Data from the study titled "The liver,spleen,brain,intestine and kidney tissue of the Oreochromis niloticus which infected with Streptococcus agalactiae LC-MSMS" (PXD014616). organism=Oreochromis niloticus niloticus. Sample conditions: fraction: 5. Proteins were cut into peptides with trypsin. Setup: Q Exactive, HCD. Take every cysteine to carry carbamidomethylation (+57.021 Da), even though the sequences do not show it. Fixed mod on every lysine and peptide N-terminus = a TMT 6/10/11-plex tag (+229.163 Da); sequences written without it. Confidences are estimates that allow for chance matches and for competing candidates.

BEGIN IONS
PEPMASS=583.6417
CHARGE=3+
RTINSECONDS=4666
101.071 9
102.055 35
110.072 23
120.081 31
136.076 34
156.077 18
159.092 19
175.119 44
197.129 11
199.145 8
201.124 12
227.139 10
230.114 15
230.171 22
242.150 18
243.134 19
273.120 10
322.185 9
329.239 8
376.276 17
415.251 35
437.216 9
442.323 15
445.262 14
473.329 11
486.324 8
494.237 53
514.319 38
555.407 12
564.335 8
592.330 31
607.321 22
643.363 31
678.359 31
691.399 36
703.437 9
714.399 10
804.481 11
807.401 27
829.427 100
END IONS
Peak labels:
175.119 y1
437.216 y3
494.237 y4
607.321 y5
678.359 y6
807.401 y7
415.251 b2
514.319 b3
643.363 b4
714.399 b5
829.427 b6
273.120 y2-NH3
486.324 a3
242.150 internal ALG
243.134 internal IE
101.071 Q immonium
102.055 E immonium
120.081 F immonium
230.171 tag ion
Possible sequences: {"GQVEADIEALGFDR": "99%"}
PTMs: only the fixed ones
Elemental formula: C73[13C]4H122N19[15N]O26
Theoretical neutral mass: 1747.8944 Da
Share of listed intensity explained: 63%
Bond coverage: 11 of 13
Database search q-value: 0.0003
Source protein: Protein HTATIP2 (HTATIP2, I3JJG7)
Location: 188-201
Species: Oreochromis niloticus